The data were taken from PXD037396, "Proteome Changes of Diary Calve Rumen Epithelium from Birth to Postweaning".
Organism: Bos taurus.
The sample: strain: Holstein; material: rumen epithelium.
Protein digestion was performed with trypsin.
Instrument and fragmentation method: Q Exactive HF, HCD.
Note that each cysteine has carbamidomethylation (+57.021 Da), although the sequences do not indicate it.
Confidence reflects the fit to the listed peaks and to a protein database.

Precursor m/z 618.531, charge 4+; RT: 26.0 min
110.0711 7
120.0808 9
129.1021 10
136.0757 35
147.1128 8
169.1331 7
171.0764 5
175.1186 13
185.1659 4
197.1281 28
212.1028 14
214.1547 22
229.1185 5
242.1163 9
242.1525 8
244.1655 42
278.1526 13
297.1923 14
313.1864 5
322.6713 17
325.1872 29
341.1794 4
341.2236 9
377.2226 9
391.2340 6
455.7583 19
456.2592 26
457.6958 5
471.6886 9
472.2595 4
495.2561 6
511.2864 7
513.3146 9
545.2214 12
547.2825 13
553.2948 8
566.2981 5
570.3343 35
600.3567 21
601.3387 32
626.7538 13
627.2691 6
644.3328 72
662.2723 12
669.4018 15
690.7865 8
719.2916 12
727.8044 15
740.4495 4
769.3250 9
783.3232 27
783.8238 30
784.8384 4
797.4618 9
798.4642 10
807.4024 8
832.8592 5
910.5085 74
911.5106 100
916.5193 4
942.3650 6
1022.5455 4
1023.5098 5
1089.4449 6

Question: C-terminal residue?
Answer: R = arginine.

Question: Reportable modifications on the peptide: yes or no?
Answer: None to report.

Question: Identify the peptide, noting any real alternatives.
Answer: TREEECHFYAGGQVYPGEVSR
Probability: 99%

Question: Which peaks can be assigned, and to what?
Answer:
y1	175.12
y5	547.28
y6	644.33
y6++	322.67
y7	807.40
b7	942.37
b7++	471.69
b8	1089.44
b8++	545.22
b9++	626.75
b10++	662.27
b11++	690.79
b12++	719.29
b13++	783.32
b14++	832.86
b5-H2O	627.27
immonium H	110.07
immonium F	120.08
immonium Y	136.08
b13++ iso1	783.82